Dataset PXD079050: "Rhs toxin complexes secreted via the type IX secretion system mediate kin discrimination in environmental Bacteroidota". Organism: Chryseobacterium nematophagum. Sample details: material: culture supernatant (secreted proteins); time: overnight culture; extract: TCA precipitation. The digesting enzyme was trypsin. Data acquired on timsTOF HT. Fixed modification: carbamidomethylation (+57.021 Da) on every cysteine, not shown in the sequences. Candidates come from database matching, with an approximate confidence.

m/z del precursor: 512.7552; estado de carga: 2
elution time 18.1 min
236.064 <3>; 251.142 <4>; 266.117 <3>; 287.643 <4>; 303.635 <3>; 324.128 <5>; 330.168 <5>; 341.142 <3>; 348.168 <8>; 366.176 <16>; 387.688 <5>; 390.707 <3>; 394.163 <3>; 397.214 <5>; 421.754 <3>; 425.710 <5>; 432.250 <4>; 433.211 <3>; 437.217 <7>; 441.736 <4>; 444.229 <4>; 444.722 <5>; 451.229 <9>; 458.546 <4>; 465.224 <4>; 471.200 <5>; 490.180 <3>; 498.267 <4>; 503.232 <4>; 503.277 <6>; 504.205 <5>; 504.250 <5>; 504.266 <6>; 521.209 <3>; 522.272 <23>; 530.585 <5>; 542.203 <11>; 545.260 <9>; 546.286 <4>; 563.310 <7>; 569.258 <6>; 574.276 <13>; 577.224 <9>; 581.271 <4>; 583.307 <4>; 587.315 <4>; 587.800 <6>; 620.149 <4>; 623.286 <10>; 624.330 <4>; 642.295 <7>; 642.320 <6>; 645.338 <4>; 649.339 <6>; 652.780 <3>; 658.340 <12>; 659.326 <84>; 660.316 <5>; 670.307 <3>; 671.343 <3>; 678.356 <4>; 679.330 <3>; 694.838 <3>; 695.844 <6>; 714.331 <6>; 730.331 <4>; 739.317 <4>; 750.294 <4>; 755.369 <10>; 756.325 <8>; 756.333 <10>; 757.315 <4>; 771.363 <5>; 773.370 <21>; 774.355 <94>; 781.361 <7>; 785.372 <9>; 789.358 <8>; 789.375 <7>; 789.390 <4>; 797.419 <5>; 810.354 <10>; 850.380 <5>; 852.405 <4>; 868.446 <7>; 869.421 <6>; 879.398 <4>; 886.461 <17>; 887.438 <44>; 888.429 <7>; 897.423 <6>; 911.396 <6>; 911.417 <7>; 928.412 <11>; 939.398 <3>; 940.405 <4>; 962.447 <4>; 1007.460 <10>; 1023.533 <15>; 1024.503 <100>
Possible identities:
  HLDHAFQ(+0.98)R 98%
PTMs: deamidation on Q7
Molecular formula: C45H65N15O13
Calculated mass: 1023.4886 Da
Error: +7.0 ppm
Bond coverage: 6 of 7
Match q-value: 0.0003
Species: Chryseobacterium nematophagum
Observed mass: 1023.496 Da
Labelled peaks: 1024.50 parent, 774.36 y6, 659.33 y5, 887.44 y7, 522.27 y4, 366.18 b3, 574.28 b5, 756.33 y6-H2O, 451.23 y3, 348.17 b3-H2O, 437.22 int. LDHA, 642.30 y5-NH3, 869.42 y7-H2O, 324.13 int. DHA, 330.17 y5(2+), 471.20 int. DHAF, 850.38 b7, 287.64 b5(2+), 444.23 y7(2+), 503.23 b4, 757.32 y6-NH3